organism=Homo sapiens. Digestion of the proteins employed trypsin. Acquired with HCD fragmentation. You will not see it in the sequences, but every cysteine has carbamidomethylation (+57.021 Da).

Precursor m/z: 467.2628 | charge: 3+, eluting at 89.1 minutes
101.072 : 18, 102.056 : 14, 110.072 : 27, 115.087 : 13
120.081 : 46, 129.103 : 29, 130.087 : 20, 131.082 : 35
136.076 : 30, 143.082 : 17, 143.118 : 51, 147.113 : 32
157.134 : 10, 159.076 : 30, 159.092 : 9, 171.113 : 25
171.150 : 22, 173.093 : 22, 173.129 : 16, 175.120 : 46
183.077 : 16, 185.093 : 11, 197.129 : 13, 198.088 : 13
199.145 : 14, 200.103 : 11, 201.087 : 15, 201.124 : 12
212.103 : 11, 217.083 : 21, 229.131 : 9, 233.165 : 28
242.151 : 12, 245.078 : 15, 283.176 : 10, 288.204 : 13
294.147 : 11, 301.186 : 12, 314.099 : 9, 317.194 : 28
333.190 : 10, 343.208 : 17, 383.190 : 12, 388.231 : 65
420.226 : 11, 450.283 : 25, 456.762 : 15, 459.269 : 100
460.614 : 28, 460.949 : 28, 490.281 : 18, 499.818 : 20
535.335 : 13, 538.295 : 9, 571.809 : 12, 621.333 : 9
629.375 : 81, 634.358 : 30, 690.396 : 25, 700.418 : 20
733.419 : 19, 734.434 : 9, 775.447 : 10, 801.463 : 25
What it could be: {"GTGIAAQTAGIAAAAR": "almost certain, 99%"}
Error: +6.2 ppm
Cleavages seen: 8 of 15
Taxon: Homo sapiens
Measured neutral mass: 1398.767 Da
Residues whose order the peaks leave open: G1-T2, G3-Q7, G10-I11
What each peak is: 175.12 y1; 317.19 y3; 388.23 y4; 459.27 y5; 629.38 y7; 700.42 y8; 801.46 y9; 159.08 b2; 229.13 y2-NH3; 198.09 b3-H2O; 131.08 a2; 242.15 int. GIA; 101.07 imm. Q